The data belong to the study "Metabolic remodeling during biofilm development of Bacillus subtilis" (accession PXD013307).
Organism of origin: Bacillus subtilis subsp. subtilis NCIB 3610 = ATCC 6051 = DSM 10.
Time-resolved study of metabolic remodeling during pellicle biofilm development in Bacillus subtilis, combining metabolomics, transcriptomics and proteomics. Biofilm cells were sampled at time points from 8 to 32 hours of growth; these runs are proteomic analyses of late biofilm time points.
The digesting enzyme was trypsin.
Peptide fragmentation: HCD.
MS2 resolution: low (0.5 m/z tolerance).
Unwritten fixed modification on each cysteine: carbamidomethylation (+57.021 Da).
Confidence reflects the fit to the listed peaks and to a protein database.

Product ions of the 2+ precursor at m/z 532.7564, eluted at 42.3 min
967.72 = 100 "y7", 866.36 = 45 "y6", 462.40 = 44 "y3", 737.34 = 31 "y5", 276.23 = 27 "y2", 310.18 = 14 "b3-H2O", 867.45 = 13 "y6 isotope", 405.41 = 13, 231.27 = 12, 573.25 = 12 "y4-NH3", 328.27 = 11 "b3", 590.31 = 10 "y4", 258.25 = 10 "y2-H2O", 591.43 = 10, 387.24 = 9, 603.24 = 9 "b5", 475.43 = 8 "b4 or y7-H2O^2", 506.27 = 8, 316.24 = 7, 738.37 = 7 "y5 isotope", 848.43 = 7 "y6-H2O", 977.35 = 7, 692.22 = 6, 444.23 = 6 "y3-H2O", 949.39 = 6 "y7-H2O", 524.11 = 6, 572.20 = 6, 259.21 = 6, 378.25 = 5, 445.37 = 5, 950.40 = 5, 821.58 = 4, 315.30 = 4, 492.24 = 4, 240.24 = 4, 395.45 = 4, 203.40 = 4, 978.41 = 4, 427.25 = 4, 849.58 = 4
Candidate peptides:
1. PTEFQWEK 99%
Mods: none
Molecular formula: C50H69N11O15
Precursor error: +0.7 ppm
Share of listed intensity explained: 72%
Cleavages seen: 6 of 7
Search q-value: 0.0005
Protein match: Uncharacterized protein YfmG (yfmG, O34722)
Protein's organism: Bacillus subtilis